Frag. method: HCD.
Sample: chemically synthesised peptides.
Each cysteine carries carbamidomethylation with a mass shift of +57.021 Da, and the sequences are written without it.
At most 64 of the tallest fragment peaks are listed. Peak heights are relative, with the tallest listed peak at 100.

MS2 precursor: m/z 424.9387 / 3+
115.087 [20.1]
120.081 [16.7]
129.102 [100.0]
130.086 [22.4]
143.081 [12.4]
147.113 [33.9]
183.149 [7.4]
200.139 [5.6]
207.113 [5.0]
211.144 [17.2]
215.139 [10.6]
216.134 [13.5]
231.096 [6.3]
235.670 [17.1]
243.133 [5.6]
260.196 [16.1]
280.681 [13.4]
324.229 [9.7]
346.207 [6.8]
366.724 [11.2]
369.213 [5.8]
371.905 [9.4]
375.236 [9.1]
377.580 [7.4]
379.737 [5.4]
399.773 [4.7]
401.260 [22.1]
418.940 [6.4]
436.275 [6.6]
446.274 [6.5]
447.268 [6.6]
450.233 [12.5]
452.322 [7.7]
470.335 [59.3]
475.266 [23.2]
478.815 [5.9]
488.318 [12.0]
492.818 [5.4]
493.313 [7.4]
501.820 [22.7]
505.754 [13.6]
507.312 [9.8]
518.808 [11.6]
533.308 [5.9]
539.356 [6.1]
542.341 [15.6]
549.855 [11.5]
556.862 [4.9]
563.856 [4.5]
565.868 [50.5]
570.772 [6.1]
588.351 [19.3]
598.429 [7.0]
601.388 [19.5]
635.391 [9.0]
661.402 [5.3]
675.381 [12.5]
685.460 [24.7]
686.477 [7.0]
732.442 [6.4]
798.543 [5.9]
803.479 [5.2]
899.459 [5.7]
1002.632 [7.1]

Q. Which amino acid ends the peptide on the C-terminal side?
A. Lysine (K).

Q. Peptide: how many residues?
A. A total of 12 residues.

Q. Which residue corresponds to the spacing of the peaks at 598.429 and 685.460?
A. Taking the difference yields 87.031, in agreement with serine (S), residue mass 87.032.

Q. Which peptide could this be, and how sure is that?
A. {"AAKGFLSKPLIK": 0.99}

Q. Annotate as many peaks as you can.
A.
115.09 → a2
120.08 → imm F
129.10 → y1-H2O
130.09 → y1-NH3
143.08 → b2
147.11 → y1
183.15 → int PL-CO
200.14 → int AK
211.14 → int PL
216.13 → int SK
235.67 → y4^2
260.20 → y2
324.23 → int PLI
377.58 → y10^3
399.77 → y7^2
401.26 → y11^3
418.94 → precursor-H2O^3
446.27 → int KGFL
447.27 → a5
452.32 → y4-H2O
470.34 → y4
475.27 → b5
492.82 → y9-H2O^2
493.31 → y9-NH3^2
501.82 → y9^2
507.31 → b10^2
556.86 → y10-H2O^2
563.86 → b11^2
565.87 → y10^2
588.35 → b6
598.43 → y5
601.39 → y11^2
675.38 → b7
685.46 → y6
798.54 → y7
803.48 → b8
1002.63 → y9